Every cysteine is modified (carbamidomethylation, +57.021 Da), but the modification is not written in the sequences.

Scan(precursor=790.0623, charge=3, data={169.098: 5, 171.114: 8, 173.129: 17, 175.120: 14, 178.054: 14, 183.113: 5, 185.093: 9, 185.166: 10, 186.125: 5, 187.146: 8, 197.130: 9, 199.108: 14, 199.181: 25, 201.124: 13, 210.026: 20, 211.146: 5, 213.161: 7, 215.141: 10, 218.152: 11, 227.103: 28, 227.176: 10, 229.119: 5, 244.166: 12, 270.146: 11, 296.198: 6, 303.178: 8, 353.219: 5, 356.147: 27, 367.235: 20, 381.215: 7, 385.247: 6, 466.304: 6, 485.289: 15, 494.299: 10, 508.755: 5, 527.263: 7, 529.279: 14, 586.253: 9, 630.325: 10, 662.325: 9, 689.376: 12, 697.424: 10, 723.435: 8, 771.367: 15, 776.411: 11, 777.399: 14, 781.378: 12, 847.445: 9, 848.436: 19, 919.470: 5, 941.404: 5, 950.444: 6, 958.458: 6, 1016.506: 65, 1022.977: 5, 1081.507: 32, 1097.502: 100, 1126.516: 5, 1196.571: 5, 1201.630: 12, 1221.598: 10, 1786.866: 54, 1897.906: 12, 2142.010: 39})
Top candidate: ILPEEPSNTADGKPYFDLYAK
Confidence: very high, 99%
Theoretical neutral mass: 2367.1634 Da
Matched intensity: 34%
Backbone bonds with an ion: 10 of 20
Protein's organism: Saccharomyces cerevisiae
Neutral mass: 2367.165 Da
Interpreted peaks: 1016.506 (y8) | 1786.866 (y16) | 2142.010 (y19) | 356.147 (internal-PEE) | 199.181 (a2) | 201.124 (y2-NH3) | 1897.906 (y17-H2O) | 1201.630 (y10) | 218.152 (y2) | 227.176 (b2) | 494.299 (y4) | 381.215 (y3) | 958.458 (y17^2) | 919.470 (y7) | 508.755 (y8^2) | 1022.977 (y18^2)

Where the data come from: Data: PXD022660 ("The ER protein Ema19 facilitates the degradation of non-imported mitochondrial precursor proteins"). Organisms in this study: Chlamydomonas reinhardtii and Saccharomyces cerevisiae. Sample details: material: cell lysate; medium: full medium with 2% glucose; extract: GFP-Trap co-immunoprecipitation, on-bead tryptic digest. The proteins were cleaved with trypsin. The experiment used Q Exactive HF as its mass spectrometer. Fragments with a clear isotope pattern were recalculated as singly charged ions.